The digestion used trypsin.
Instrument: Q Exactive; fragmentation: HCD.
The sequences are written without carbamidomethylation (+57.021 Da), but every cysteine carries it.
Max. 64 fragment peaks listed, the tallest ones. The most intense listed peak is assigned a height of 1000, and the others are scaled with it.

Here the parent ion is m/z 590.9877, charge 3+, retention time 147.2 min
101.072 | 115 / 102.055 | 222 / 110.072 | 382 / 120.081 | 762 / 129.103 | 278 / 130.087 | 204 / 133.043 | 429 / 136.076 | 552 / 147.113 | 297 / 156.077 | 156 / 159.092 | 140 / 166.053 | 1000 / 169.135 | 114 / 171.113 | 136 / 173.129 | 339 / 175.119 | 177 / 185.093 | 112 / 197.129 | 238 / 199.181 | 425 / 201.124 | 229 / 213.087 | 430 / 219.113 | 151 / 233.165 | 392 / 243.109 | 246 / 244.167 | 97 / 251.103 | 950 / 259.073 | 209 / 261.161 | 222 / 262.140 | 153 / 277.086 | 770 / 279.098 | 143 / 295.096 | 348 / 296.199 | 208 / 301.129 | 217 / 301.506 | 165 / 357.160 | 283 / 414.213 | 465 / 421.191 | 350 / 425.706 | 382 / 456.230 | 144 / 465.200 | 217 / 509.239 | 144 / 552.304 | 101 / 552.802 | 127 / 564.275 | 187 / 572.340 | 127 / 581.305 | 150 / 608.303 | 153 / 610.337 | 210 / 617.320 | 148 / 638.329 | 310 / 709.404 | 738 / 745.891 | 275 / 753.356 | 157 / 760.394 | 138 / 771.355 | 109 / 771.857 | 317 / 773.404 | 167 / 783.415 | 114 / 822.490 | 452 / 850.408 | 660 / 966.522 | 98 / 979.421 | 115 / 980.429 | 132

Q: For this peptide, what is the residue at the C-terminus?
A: Residue: histidine (H).

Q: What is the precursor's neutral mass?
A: Multiplying (m/z − 1.00728) by 3 gives a neutral mass of 1769.941 Da.

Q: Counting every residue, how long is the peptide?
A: It contains 17 residues.

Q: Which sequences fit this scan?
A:
#1 YHLPVVIVPDGPAAVSH 99%

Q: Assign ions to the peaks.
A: y1 156.077 | y2 243.109 | y6 581.305 | y7 638.329 | y8 753.356 | y9 850.408 | y9++ 425.706 | b2 301.129 | b3 414.213 | b5 610.337 | b6 709.404 | b7 822.490 | internal-PVV 296.199 | internal-PDGPAA 509.239 | Imm-H 110.072 | Imm-Y 136.076

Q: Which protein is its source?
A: Dolichyl-diphosphooligosaccharide--protein glycosyltransferase subunit 2 (RCJMB04_2o15, Q5ZM80, Gallus gallus), residues 268 to 284; it is shared, with other genes numbering 1.

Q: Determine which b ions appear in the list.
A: b2, b3, b5, b6 and b7.